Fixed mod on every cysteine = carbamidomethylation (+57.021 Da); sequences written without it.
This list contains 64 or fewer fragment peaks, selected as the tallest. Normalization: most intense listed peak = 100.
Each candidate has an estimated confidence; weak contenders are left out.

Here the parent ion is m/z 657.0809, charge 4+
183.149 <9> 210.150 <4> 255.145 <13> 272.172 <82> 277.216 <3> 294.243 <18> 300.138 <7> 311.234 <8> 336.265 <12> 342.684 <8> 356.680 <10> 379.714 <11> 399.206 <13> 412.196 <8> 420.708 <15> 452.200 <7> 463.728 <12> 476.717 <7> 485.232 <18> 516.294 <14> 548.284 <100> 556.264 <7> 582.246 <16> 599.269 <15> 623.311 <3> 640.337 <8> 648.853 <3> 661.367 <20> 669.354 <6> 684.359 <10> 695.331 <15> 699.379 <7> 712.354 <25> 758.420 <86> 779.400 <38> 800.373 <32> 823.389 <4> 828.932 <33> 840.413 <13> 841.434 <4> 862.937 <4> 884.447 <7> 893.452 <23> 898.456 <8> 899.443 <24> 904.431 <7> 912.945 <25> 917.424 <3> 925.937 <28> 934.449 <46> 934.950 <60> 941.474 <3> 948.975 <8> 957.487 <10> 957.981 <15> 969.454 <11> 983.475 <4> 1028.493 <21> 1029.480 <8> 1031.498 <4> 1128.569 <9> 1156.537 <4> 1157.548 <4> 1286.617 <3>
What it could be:
#1 [Carbamyl]-HRDFLQEVCLRPSADPIFEPR (confidence 0.99)
Chemical formula: C115H177N35O34S | Calculated mass: 2624.2918 Da | Error: +1.0 ppm | Intensity explained: 73% | Bonds covered: 12 of 20 | Source protein: Bromodomain adjacent to zinc finger domain protein 2A (BAZ2A, Q9UIF9) | Position in protein: 1472-1492 | Taxon: Homo sapiens | Observed mass: 2624.294 Da | Residues whose order the peaks leave open: H1-D3, L10-R11, P12-D15, F18-E19, P20-R21
Fragment ions:
| m/z | ion |
|---|---|
| 255.145 | y2-17 |
| 272.172 | y2 |
| 300.138 | b4^2+ |
| 356.680 | b5^2+ |
| 379.714 | y6^2+ |
| 412.196 | b6-17^2+ |
| 420.708 | b6^2+ |
| 452.200 | b3 |
| 476.717 | b7-17^2+ |
| 485.232 | b7^2+ |
| 548.284 | y4 |
| 582.246 | b4-17 |
| 599.269 | b4 |
| 661.367 | y5 |
| 684.359 | a5 |
| 695.331 | b5-17 |
| 699.379 | y12^2+ |
| 712.354 | b5 |
| 758.420 | y6 |
| 779.400 | y13^2+ |
| 823.389 | b6-17 |
| 828.932 | y14^2+ |
| 840.413 | b6 |
| 884.447 | y15-18^2+ |
| 893.452 | y15^2+ |
| 925.937 | b15-17^2+ |
| 934.449 | b15^2+ |
| 934.950 | b15^2+ isotope |
| 948.975 | y16-17^2+ |
| 957.487 | y16^2+ |
| 957.981 | y16^2+ isotope |
| 969.454 | b7 |
| 1128.569 | y10 |

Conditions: The sample is from Homo sapiens. Conditions of this sample: strain: U2OS; treatment: untreated; time: 0 h; extract: His10-SUMO-2 conjugate purification (denaturing). The digestion used trypsin. MS/MS fragmentation: HCD.